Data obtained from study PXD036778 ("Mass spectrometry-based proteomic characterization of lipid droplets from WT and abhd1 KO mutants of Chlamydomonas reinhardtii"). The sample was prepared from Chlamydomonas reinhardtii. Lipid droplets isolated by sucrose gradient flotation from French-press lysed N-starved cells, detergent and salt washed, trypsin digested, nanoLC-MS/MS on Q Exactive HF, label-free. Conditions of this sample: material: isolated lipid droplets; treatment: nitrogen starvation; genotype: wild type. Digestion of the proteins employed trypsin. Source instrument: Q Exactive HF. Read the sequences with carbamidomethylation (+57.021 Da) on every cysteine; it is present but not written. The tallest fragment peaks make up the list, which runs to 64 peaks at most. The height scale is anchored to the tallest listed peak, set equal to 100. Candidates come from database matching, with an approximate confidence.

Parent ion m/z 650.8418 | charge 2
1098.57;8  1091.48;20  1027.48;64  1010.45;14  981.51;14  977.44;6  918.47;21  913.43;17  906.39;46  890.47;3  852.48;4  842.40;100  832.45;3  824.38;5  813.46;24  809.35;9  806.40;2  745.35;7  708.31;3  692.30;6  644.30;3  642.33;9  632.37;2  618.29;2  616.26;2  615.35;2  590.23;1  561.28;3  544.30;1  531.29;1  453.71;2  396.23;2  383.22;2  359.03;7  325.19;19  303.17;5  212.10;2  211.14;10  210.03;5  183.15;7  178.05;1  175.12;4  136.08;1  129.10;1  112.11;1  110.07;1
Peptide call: YRENELLHAR
Reliability: 90%
Alternative assignments: none close
Theoretical neutral mass: 1299.6684 Da; Precursor error: +0.5 ppm; Intensity explained: 13%; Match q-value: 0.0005; Protein match: Chlorophyll a-b binding protein, chloroplastic (lhcb5, Q9FEK6); Position in protein: 100-109; Observed mass: 1299.669 Da; Order not fixed by the main ion series: Y1-R2, N4-E5, H8-A9
Peak labels: imm H (110.07), imm Y (136.08), y1+ (175.12), y3+ (383.22), precursor-NH3++ (642.33), b5+ (692.30), y7+ (852.48), b7+ (918.47), y8+ (981.51)